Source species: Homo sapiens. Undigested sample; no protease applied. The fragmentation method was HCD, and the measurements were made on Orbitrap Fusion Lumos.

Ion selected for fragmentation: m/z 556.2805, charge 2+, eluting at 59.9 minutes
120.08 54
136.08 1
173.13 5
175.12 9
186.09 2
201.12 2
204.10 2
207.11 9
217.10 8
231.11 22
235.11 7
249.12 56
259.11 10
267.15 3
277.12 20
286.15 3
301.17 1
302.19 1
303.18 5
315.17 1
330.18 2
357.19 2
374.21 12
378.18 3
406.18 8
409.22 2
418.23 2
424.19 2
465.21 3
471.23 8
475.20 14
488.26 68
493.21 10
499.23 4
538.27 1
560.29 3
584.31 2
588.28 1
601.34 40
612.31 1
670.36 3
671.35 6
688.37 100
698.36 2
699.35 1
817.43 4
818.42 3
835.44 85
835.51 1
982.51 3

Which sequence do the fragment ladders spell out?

Since the precursor at m/z 556.2805 has charge 2+, its neutral mass is 1110.546 Da.

y fragments, read from the C-terminus, starting with one water and one proton (19.018):
y1 175.12: +156.10 = R
y2 303.18: +128.06 = Q
y3 374.21: +71.03 = A
y4 488.26: +114.05 = N
y5 601.34: +113.08 = L/I
y6 688.37: +87.03 = S
y7 835.44: +147.07 = F
y8 982.51: +147.07 = F
Step from the final y ion to the whole peptide (MH+): 129.04 = E

b series, read from the N-terminus, starting from a proton (1.007):
b2 277.12: +276.11 = possibly E + F (order not shown)
b3 424.19: +147.07 = F

The spectrum is assigned to EFFSINAQR, calculated mass 1110.546 Da. Caveat: nothing in these steps tells L from I.

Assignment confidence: high, 99%
Fragment assignments: {"y1": 175.12, "y2": 303.18, "y3": 374.21, "y4": 488.26, "y5": 601.34, "y5++": 301.17, "y6": 688.37, "y7": 835.44, "y7++": 418.23, "y8": 982.51, "b2": 277.12, "b3": 424.19, "y2-NH3": 286.15, "y3-NH3": 357.19, "y4-NH3": 471.23, "y5-NH3": 584.31, "y6-H2O": 670.36, "y6-NH3": 671.35, "y7-H2O": 817.43, "y7-NH3": 818.42, "y7-H2O++": 409.22, "b2-H2O": 259.11, "b3-H2O": 406.18, "b4-H2O": 493.21, "a2": 249.12, "int(SI-CO)": 173.13, "int(SI)": 201.12, "int(FS-CO)": 207.11, "int(FS-H2O)": 217.10, "int(FS)": 235.11, "int(SIN)": 315.17, "imm(F)": 120.08}